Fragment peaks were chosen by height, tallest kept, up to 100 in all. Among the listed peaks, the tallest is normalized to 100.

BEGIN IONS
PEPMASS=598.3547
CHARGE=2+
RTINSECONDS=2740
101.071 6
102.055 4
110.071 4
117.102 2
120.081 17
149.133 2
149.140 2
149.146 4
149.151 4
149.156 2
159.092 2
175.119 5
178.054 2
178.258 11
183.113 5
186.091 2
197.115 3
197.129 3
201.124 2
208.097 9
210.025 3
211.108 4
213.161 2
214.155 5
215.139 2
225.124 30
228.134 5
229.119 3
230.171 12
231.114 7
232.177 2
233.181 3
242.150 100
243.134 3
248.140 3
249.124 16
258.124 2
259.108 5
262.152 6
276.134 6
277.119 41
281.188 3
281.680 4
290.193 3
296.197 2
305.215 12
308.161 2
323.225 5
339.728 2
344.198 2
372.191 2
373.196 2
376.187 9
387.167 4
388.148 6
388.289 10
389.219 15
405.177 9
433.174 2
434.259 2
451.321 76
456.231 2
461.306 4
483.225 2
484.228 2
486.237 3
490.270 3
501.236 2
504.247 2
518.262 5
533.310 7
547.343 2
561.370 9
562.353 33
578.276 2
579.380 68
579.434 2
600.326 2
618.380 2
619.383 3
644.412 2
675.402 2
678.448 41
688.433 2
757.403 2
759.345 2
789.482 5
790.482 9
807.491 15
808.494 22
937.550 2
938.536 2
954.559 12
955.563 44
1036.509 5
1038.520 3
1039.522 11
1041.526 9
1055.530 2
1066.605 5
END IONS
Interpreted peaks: 101.071: immonium Q | 102.055: immonium E | 120.081: immonium F | 201.124: internal EV-CO | 211.108: internal EV-H2O | 214.155: a2 | 225.124: b2-NH3 | 228.134: internal VQ | 229.119: internal EV | 242.150: b2 | 248.140: internal QF-CO | 249.124: internal FE-CO | 259.108: internal FE-H2O | 276.134: internal QF | 277.119: internal FE | 305.215: intact tag | 372.191: b3-NH3 | 376.187: internal FEV | 387.167: internal QFE-H2O | 389.219: b3 | 405.177: internal QFE | 451.321: y1 | 490.270: a4 | 501.236: b4-NH3 | 504.247: internal QFEV | 518.262: b4 | 561.370: y2-H2O | 562.353: y2-NH3 | 579.380: y2 | 678.448: y3 | 789.482: y4-H2O | 807.491: y4 | 954.559: y5
First choice: LQFEVQK[TMTpro] - secure
PTMs: a TMTpro tag on K7 | Formula: C49[13C]7H91N11[15N]2O15 | Theoretical neutral mass: 1194.6933 Da | Precursor error: +1.3 ppm | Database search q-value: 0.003 | Neutral mass: 1194.695 Da

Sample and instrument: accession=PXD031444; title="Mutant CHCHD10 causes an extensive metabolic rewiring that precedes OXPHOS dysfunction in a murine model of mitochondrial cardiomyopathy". Species: Mus musculus. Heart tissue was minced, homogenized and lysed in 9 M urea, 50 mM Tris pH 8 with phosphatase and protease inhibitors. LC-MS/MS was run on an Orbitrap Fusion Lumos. Sample conditions: material: heart. Protease for the digest: trypsin. Note that the data were acquired on Orbitrap Fusion Lumos with HCD fragmentation.